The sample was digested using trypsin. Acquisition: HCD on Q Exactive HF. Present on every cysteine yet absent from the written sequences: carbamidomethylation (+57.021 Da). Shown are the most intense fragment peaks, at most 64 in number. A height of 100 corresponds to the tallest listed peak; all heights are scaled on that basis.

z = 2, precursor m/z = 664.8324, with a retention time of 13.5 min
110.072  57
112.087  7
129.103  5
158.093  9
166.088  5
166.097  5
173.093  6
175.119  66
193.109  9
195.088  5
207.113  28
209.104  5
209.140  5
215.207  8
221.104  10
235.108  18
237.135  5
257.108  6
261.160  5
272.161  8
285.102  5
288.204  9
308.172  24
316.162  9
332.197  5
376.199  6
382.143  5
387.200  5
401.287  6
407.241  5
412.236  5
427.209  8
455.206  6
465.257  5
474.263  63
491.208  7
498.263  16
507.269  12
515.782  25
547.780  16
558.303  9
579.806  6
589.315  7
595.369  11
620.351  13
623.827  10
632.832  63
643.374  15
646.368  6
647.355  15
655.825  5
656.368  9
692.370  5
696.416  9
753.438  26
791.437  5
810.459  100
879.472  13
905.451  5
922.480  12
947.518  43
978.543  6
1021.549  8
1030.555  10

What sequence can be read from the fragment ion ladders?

The neutral mass calculated from the precursor m/z 664.8324 and charge 2+ is 1327.650 Da.

Start at 19.018 (water plus a proton) and follow the y series from the C-terminus:
y1 175.119: +156.101 = R
y2 288.204: +113.085 = L/I
y3 401.287: +113.083 = L/I
y5 595.369: +194.082 = a mass that would fit G + H
y6 696.416: +101.047 = T
y7 753.438: +57.022 = G
y8 810.459: +57.021 = G
y9 947.518: +137.059 = H
Taking the last y ion from MH+ leaves 381.14 = an unread stretch

b series, N-terminal residue first, counted from a proton (1.007):
b2 235.108: +234.101 = a mass that would fit A + Y, or F + S, or H + P
b3 382.143: +147.035 = M(+15.99)

These singly charged ions give only part of the sequence: <gap 234.101>M(ox)HGGT<gap 194.082>LLR. Leu and Ile weigh the same, so both are written L.

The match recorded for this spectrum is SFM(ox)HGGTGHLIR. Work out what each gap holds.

234.101 Da is SF, whose residues add up to 234.100.
194.082 Da is GH, whose residues add up to 194.080.
Whole peptide: calculated 1327.646 Da, measured 1327.650.

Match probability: 99%
Annotated peaks: 110.072 [imm(H)] | 112.087 [imm(R-NH3)] | 158.093 [y1-NH3] | 175.119 [y1] | 195.088 [HG internal] | 207.113 [a2] | 235.108 [b2] | 257.108 [M(ox)H-CO internal] | 285.102 [M(ox)H internal] | 288.204 [y2] | 308.172 [GHL internal] | 382.143 [b3] | 401.287 [y3] | 455.206 [b4-CH4SO] | 465.257 [y9-H2O^2] | 474.263 [y9^2] | 515.782 [y10-CH4SO^2] | 547.780 [y10^2] | 595.369 [y5] | 632.832 [precursor-CH4SO^2] | 655.825 [precursor-H2O^2] | 696.416 [y6] | 753.438 [y7] | 810.459 [y8] | 947.518 [y9] | 1030.555 [y10-CH4SO]